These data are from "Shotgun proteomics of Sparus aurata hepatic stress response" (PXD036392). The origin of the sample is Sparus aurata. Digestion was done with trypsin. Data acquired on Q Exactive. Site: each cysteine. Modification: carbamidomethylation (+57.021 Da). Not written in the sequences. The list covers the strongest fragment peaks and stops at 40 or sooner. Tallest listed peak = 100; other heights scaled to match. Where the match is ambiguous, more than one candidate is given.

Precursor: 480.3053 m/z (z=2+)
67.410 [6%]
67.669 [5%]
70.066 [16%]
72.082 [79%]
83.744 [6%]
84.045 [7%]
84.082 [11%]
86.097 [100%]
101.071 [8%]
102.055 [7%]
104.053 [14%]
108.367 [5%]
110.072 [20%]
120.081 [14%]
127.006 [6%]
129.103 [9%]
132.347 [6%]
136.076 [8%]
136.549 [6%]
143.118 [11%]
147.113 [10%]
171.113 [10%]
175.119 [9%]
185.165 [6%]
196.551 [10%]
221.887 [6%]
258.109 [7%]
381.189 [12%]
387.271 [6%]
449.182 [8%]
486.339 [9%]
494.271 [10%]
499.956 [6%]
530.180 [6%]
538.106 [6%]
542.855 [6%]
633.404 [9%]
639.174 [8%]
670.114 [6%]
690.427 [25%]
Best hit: LGVGFVLVR
ID confidence: very high, 99%
Alternative assignments: none in contention
Chemical formula: C46H78N12O10
Intensity explained: 53%
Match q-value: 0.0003
Organism: Sparus aurata
Residues the ladder does not order: L1-G2, L7-V8
Matched peaks: 86.10 is L/I immonium, 72.08 is V immonium, 690.43 is y6, 120.08 is F immonium, 143.12 is a2, 171.11 is b2, 175.12 is y1, 486.34 is y4, 633.40 is y5, 387.27 is y3